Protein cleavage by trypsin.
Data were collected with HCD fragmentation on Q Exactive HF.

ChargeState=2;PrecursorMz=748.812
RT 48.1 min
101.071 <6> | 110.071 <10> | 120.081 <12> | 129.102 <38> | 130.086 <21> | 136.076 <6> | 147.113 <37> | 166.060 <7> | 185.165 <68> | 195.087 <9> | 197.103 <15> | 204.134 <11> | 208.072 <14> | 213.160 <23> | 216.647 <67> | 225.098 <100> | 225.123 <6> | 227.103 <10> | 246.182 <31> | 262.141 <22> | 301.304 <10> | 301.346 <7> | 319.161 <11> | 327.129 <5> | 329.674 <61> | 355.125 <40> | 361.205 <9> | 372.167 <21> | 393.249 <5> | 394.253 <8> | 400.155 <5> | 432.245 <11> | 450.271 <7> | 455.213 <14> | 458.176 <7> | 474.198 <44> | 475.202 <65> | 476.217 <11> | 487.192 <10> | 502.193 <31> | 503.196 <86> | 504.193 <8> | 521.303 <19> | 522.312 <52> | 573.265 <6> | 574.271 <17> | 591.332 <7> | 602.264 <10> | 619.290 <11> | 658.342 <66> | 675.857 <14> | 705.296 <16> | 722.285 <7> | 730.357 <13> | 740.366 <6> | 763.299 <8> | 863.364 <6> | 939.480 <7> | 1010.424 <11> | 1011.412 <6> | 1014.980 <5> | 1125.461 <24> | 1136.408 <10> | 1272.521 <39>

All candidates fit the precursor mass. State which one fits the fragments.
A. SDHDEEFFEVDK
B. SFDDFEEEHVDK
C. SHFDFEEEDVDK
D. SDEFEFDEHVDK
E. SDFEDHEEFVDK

Choose C, SHFDFEEEDVDK.

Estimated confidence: 99%
Fragment annotation:
225.098 → b2
1272.521 → y10
129.102 → y1-H2O
147.113 → y1
502.193 → b8-H2O²⁺
1125.461 → y9
262.141 → y2
130.086 → y1-NH3
372.167 → b3
705.296 → y11²⁺
197.103 → a2
120.081 → immonium F
1010.424 → y8
110.071 → immonium H
487.192 → b4
1136.408 → b9
361.205 → y3
763.299 → b6
863.364 → y7